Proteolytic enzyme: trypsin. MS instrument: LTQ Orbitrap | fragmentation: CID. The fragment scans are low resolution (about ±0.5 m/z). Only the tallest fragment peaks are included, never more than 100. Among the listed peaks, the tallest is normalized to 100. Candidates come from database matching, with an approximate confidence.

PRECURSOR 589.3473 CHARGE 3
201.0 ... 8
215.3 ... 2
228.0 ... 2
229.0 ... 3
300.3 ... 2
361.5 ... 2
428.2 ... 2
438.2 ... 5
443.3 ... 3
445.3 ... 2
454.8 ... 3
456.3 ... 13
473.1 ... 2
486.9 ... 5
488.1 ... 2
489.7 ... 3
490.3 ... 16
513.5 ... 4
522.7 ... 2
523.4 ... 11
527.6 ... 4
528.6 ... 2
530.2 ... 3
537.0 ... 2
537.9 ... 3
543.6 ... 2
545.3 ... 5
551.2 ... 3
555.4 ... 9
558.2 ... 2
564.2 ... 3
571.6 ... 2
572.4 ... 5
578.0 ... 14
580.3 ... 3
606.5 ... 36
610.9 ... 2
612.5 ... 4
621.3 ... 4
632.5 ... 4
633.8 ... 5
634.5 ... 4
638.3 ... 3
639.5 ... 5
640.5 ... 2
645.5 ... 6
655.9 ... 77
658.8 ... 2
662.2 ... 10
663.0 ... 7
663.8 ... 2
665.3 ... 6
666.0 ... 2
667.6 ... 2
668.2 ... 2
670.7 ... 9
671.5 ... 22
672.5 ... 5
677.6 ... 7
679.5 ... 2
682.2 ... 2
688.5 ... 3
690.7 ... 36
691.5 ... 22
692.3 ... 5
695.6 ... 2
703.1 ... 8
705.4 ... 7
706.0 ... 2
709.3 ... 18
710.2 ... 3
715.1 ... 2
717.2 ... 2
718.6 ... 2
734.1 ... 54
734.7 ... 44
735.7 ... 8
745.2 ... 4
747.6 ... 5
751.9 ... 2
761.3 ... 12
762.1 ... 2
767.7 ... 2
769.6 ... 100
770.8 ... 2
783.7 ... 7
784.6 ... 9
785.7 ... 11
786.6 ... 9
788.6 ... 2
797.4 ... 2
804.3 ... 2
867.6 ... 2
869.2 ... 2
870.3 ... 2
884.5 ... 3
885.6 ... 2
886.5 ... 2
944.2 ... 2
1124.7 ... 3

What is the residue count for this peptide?
The peptide has 17 residues.

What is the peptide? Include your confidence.
1. DLAGVVGVSNLVELKPR, 99%

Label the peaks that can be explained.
[(300.3, "b3"), (456.3, "b5"), (555.4, "b6"), (578.0, "y10++"), (606.5, "y11++"), (612.5, "b7"), (655.9, "y12++"), (734.1, "y14++"), (769.6, "y15++"), (1124.7, "b12")]

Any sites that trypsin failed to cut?
There are none.

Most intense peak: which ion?
It is y15++ at m/z 769.6: the last 15 residues (AGVVGVSNLVELKPR), charge 2+.

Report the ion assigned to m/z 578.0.
The ion at m/z 578.0 is y10++, corresponding to the last 10 residues (VSNLVELKPR), charge 2+.

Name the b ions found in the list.
b3, b5, b6, b7 and b12.